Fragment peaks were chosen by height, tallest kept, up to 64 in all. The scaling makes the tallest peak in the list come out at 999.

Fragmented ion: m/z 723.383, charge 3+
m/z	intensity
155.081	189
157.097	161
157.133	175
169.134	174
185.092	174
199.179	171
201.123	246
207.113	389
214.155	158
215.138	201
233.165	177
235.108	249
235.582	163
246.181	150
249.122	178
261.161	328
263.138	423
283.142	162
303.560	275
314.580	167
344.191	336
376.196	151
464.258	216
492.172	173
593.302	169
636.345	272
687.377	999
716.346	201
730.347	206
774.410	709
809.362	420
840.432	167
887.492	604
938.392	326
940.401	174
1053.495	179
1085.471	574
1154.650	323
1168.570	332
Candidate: LGDAGLAELC[+71.0371]PGLLSPSSQLR [90%]
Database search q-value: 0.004
Source protein: Ribonuclease inhibitor (RNH1, A0AAA9SSX1)
Location: 308-328
Taxon: Bos taurus
Neutral mass: 2167.127 Da
Order taken from the database: L1-C10, P11-G12, P16-R21
Peak labels: 687.377 -> y6 | 774.410 -> y7 | 887.492 -> y8 | 344.191 -> y6++ | 1168.570 -> b12 | 1154.650 -> y11

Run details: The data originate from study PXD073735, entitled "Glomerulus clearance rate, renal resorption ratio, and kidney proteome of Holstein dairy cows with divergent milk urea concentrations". Origin (species): Bos taurus. Sample conditions: strain: German Holstein; material: kidney cortex and medulla; medium: total mixed ration, 15% crude protein. The proteins were cleaved with trypsin. Mass spectrometer used: Q Exactive HF.